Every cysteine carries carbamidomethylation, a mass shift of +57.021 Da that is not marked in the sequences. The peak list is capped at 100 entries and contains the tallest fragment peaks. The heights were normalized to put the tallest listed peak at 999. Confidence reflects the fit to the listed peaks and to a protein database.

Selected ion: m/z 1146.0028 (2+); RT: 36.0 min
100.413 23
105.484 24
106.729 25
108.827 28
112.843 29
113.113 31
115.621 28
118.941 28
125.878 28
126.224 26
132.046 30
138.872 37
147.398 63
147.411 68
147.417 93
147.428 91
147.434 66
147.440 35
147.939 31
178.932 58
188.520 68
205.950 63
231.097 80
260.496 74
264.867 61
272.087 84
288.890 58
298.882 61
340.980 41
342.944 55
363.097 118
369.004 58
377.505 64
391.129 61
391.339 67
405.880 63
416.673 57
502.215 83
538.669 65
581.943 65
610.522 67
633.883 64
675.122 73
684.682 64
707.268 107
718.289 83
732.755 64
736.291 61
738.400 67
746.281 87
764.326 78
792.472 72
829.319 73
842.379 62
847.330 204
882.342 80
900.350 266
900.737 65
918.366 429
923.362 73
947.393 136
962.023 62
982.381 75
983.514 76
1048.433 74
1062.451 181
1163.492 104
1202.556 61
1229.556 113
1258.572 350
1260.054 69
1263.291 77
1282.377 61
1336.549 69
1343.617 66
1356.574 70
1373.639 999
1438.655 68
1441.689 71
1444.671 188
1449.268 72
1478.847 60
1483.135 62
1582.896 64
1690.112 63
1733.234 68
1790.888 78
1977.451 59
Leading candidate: TAAEESEEAPLTGGLQTQSCDP (0.90)
PTMs: only the fixed ones
Explained intensity: 45%
Bond coverage: 9 of 21
Neutral mass: 2289.991 Da
Residues the ladder does not order: T1-E5, S6-E7, P10-L11, G13-Q16, T17-S19, D21-P22
Labelled peaks:
* 231.097 = y2
* 363.097 = int(SCD)
* 391.129 = y3
* 502.215 = b5
* 707.268 = y6
* 718.289 = b7
* 829.319 = b8-H2O
* 847.330 = b8
* 900.350 = b9-H2O
* 918.366 = b9
* 1062.451 = y10
* 1163.492 = y11
* 1229.556 = b12
* 1258.572 = y12-H2O
* 1373.639 = y13
* 1438.655 = b15-H2O
* 1444.671 = y14

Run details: Fragmentation technique: HCD. Sample: chemically synthesised peptides.